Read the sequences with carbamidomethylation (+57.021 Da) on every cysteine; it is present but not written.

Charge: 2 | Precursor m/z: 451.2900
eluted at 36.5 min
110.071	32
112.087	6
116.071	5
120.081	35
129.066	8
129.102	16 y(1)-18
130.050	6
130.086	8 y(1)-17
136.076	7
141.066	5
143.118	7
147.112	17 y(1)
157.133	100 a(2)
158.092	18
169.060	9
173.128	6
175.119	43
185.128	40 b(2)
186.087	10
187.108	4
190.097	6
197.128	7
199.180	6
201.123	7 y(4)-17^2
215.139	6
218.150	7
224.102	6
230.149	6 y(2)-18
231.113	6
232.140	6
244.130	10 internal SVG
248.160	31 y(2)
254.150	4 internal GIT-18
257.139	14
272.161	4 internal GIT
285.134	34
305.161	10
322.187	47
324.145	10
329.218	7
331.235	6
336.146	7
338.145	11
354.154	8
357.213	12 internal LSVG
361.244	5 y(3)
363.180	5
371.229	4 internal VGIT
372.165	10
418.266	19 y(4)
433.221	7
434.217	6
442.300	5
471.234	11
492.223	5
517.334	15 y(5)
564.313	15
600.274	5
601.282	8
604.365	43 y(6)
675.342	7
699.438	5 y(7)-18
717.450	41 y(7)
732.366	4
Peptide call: ALLSVGITK
How sure: confident
Formula: C41H76N10O12
Theoretical neutral mass: 900.5644 Da
Error: +1.1 ppm
Bonds covered: 7 of 8
Neutral mass: 900.565 Da

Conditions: Cleavage enzyme: trypsin. Setup: Q Exactive, HCD.